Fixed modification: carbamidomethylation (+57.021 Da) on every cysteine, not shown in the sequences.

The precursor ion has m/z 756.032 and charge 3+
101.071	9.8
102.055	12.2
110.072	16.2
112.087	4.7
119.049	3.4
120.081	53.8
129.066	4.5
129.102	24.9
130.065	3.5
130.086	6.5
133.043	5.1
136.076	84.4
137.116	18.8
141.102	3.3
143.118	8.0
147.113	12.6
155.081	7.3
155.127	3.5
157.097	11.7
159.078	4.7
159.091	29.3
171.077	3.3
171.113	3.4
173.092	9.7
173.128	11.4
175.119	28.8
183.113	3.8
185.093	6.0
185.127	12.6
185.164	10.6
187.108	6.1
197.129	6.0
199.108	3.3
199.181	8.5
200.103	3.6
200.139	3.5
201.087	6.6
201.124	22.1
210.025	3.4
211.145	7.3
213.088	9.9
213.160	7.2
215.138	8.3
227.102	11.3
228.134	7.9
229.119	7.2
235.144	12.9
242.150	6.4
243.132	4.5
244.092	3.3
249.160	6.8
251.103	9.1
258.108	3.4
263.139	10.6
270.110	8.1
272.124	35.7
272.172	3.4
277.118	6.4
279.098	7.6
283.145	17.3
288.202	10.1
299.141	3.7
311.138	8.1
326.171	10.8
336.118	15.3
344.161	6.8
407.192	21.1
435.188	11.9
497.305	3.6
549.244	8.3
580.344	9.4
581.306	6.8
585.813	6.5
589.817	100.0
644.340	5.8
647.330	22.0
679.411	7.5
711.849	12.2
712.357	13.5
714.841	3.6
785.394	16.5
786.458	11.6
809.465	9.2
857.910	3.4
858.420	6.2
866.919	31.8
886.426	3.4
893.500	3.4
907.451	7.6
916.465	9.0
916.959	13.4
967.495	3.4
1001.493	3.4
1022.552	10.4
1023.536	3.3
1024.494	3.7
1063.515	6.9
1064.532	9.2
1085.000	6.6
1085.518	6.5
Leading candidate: VGDYVYFEN(deam)SSSNPYLVRR - 0.95
Modifications: deamidation on N9
Monoisotopic mass: 2265.0702 Da
Share of listed intensity explained: 55%
Taxon: Homo sapiens
Annotation: 102.055 is immonium E; 112.087 is immonium R-NH3; 120.081 is immonium F; 129.102 is a2; 136.076 is immonium Y; 157.097 is b2; 175.119 is y1; 185.164 is int LV-CO; 213.160 is int LV; 235.144 is int YV-CO; 251.103 is int DY-CO; 263.139 is int YV; 272.124 is b3; 277.118 is int FE; 279.098 is int DY; 283.145 is int YF-CO; 311.138 is int YF; 336.118 is int GDY; 407.192 is a4; 435.188 is b4; 581.306 is y10-NH3^2+; 589.817 is y10^2+; 647.330 is y11^2+; 711.849 is y12^2+; 712.357 is y12^2+ M+1; 785.394 is y13^2+; 786.458 is y6-NH3; 857.910 is y14-H2O^2+; 866.919 is y14^2+; 907.451 is y15-H2O^2+

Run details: The sample was obtained from Homo sapiens. Experimental condition: material: breast tumour tissue (FFPE) spiked with super-SILAC mix. The proteins were cleaved with trypsin. The peptide ions were fragmented by HCD.